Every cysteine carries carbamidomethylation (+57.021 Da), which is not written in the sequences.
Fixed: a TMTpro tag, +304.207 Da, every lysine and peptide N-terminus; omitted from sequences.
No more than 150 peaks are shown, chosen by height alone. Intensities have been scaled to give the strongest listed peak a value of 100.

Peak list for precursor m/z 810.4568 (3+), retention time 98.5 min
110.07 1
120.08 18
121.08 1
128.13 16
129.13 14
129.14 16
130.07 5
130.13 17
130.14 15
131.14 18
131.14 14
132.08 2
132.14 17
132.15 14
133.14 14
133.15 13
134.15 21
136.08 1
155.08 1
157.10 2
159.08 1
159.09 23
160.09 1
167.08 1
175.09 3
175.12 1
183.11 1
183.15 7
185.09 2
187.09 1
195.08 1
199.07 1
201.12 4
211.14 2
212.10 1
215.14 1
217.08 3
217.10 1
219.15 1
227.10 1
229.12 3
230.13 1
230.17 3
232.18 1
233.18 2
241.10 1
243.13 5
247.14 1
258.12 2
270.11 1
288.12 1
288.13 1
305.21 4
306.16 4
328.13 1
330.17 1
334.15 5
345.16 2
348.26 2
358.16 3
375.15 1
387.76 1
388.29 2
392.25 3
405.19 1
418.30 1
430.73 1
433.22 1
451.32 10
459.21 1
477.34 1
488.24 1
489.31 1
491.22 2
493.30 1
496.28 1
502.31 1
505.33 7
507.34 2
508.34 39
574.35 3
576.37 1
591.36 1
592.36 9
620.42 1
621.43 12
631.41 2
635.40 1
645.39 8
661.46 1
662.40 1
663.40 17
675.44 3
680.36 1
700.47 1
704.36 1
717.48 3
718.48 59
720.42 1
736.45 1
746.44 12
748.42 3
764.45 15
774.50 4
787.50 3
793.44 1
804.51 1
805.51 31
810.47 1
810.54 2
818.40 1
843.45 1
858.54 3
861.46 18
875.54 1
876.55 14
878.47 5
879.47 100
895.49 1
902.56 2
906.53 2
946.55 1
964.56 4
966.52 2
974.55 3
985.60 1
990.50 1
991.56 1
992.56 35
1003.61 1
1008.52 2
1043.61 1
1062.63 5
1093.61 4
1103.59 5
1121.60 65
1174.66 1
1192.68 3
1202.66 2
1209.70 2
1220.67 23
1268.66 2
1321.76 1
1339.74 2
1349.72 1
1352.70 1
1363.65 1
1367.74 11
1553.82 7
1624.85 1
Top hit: SLSATDIEVFWASPIGK
How sure: 0.99
Monoisotopic mass: 2428.3499 Da
Intensity explained: 90%
Bonds covered: 16 of 16
Precursor neutral mass: 2428.349 Da
Order not shown by the fragments: none
Peak labels: 120.08 (immonium F), 121.08 (immonium F 13C), 128.13 (reporter), 129.13 (reporter), 129.14 (reporter), 130.13 (reporter), 130.14 (reporter), 131.14 (reporter), 131.14 (reporter), 132.14 (reporter), 132.15 (reporter), 133.14 (reporter), 133.15 (reporter), 134.15 (reporter), 157.10 (internal SP-CO), 159.08 (internal SA), 159.09 (immonium W), 160.09 (immonium W 13C), 167.08 (internal SP-H2O), 183.11 (internal LS-H2O), 183.15 (internal PI-CO), 185.09 (internal SP), 199.07 (internal TD-H2O), 201.12 (internal LS), 211.14 (internal PI), 215.14 (internal IE-CO), 217.08 (internal TD), 219.15 (internal VF-CO), 229.12 (internal DI), 230.13 (internal WA-CO), 243.13 (internal IE), 247.14 (internal VF), 258.12 (internal WA), 270.11 (internal ATD-H2O), 288.12 (internal ATD), 305.21 (tag ion), 306.16 (internal FW-CO), 330.17 (internal TDI), 334.15 (internal FW), 345.16 (internal WAS), 358.16 (internal DIE), 375.15 (internal SATD), 392.25 (b1), 405.19 (internal FWA), 433.22 (internal VFW), 451.32 (y1), 459.21 (internal TDIE), 477.34 (a2), 505.33 (b2), 508.34 (y2), 574.35 (b3-H2O), 592.36 (b3), 621.43 (y3), 635.40 (a4), 645.39 (b4-H2O), 663.40 (b4), 700.47 (y4-H2O), 718.48 (y4), 736.45 (a5), 746.44 (b5-H2O), 764.45 (b5), 787.50 (y5-H2O), 805.51 (y5), 858.54 (y6-H2O), 861.46 (b6-H2O), 876.55 (y6), 879.47 (b6), 964.56 (a7), 974.55 (b7-H2O), 992.56 (b7), 1062.63 (y7), 1093.61 (a8), 1103.59 (b8-H2O), 1121.60 (b8), 1192.68 (y8-NH3), 1202.66 (b9-H2O), 1209.70 (y8), 1220.67 (b9), 1339.74 (a10), 1349.72 (b10-H2O), 1367.74 (b10), 1553.82 (b11), 1624.85 (b12)

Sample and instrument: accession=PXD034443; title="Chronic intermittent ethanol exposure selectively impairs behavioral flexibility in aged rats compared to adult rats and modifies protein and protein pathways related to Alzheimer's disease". This one is from Rattus norvegicus. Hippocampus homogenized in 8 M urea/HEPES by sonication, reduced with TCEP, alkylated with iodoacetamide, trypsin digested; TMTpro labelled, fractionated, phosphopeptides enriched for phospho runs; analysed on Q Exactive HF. Experimental condition: material: hippocampus; time: aged (70 weeks old at start); tmt mix: ethanol gavage and water gavage rats; fraction: 11. The protease used was trypsin. Mass spectrometer: Q Exactive HF.